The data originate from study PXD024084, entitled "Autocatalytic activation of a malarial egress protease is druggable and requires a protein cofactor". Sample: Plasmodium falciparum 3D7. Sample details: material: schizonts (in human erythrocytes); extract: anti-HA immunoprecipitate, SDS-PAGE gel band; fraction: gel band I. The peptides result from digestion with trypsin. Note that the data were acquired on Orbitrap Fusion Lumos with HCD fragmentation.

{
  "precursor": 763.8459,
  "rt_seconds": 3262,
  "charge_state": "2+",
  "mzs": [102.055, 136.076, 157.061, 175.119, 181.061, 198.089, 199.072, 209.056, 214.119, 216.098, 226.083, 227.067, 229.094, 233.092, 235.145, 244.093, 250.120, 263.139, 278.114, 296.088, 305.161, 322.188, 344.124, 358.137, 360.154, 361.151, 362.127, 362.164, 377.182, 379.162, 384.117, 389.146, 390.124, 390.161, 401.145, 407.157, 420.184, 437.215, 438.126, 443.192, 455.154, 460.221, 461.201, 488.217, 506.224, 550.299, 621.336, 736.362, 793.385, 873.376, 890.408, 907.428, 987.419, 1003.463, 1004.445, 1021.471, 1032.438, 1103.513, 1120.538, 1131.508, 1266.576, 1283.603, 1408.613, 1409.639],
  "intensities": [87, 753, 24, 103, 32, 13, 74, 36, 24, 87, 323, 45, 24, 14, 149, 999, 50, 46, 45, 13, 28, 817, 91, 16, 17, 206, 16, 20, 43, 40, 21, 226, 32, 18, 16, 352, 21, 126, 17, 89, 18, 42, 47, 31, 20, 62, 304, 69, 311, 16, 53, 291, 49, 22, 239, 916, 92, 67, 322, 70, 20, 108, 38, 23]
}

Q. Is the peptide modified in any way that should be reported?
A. No.

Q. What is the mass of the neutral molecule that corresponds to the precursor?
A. Neutral mass: 1525.677 Da; formula: (m/z − 1.00728) × 2.

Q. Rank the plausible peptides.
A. ENYVNNGDALDFR
Confidence: high
Close rivals: none

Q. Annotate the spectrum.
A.
y1 +R 175.119
y2 +F 322.188
y3 +D 437.215
y4 +L 550.299
y5 +A 621.336
y6 +D 736.362
y7 +G 793.385
y8 +N 907.428
y9 +N 1021.471
y10 +V 1120.538
y11 +Y 1283.603
b2 +EN 244.093
b3 +Y 407.157
b4 +V 506.224
y2-NH3 305.161
y3-NH3 420.184
y8-NH3 890.408
y9-H2O 1003.463
y9-NH3 1004.445
y10-NH3 1103.513
y11-NH3 1266.576
b2-H2O 226.083
b2-NH3 227.067
b3-H2O 389.146
b4-H2O 488.217
a1 102.055
a2 216.098
a3 379.162
int VN 214.119
int NN 229.094
int YV-CO 235.145
int NY-CO 250.120
int YV 263.139
int NY 278.114
int NGDA 358.137
int NYV 377.182
int NNGD 401.145
immonium Y 136.076

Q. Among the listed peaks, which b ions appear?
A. b2, b3 and b4.

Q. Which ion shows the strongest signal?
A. Assignment for m/z 244.093: b2, i.e. the first 2 residues (EN), charge 1+.

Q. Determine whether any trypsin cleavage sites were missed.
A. It has none.